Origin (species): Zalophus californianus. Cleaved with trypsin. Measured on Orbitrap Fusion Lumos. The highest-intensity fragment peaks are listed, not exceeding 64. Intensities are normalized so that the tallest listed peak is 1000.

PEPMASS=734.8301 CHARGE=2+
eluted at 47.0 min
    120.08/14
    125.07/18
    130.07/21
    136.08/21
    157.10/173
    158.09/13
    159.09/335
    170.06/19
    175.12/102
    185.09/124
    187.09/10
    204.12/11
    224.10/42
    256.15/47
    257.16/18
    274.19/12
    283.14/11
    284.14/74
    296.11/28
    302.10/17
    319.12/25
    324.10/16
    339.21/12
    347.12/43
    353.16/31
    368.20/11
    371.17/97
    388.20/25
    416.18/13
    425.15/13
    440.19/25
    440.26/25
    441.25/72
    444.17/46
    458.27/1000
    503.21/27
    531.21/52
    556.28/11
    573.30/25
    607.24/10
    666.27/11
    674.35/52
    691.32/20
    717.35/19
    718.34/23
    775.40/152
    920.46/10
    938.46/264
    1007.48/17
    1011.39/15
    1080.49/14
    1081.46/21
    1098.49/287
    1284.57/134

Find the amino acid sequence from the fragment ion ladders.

The neutral mass is 1467.646 Da for the 2+ precursor at m/z 734.8301.

y ions: C-terminus first, starting mass water plus a proton (19.018):
y1 175.12: +156.10 = R
y2 274.19: +99.07 = V
y4 458.27: +184.08 = a gap consistent with P + S
y5 573.30: +115.03 = D
y6 674.35: +101.05 = T
y7 775.40: +101.05 = T
y8 938.46: +163.06 = Y
y9 1098.49: +160.03 = C(+57.02)
y10 1284.57: +186.08 = W
The last y ion falls 184.08 short of MH+, which corresponds to a gap consistent with P + S

Beginning at a proton (1.007), read the b ions from the N-terminus:
b2 185.09: +184.08 = a gap consistent with P + S
b3 371.17: +186.08 = W
b4 531.21: +160.04 = C(+57.02)
b ion 1011.39: +480.18 = unidentified residues

Partial sequence: [184.08 Da]WC[Carbamidomethyl]YTTD[184.08 Da]VR.

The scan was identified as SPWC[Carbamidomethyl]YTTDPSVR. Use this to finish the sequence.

- SP: calculated 184.085, observed 184.08
- PS: calculated 184.085, observed 184.08
Peptide mass: 1467.645 Da (calculated).

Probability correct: 0.99
Fragment ions:
- 136.08: Y immonium
- 157.10: a2
- 158.09: y1-NH3
- 159.09: W immonium
- 175.12: y1
- 185.09: b2
- 256.15: internal-PW-CO
- 257.16: y2-NH3
- 274.19: y2
- 284.14: internal-PW
- 296.11: internal-C[Carbamidomethyl]Y-CO
- 319.12: internal-WC[Carbamidomethyl]-CO
- 324.10: internal-C[Carbamidomethyl]Y
- 347.12: internal-WC[Carbamidomethyl]
- 353.16: b3-H2O
- 371.17: b3
- 388.20: y7 2+
- 425.15: internal-C[Carbamidomethyl]YT
- 440.26: y4-H2O
- 441.25: y4-NH3
- 444.17: internal-PWC[Carbamidomethyl]
- 458.27: y4
- 503.21: a4
- 531.21: b4
- 573.30: y5
- 607.24: internal-PWC[Carbamidomethyl]Y
- 674.35: y6
- 691.32: y11 2+
- 775.40: y7
- 920.46: y8-H2O
- 938.46: y8
- 1011.39: b8
- 1080.49: y9-H2O
- 1081.46: y9-NH3
- 1098.49: y9
- 1284.57: y10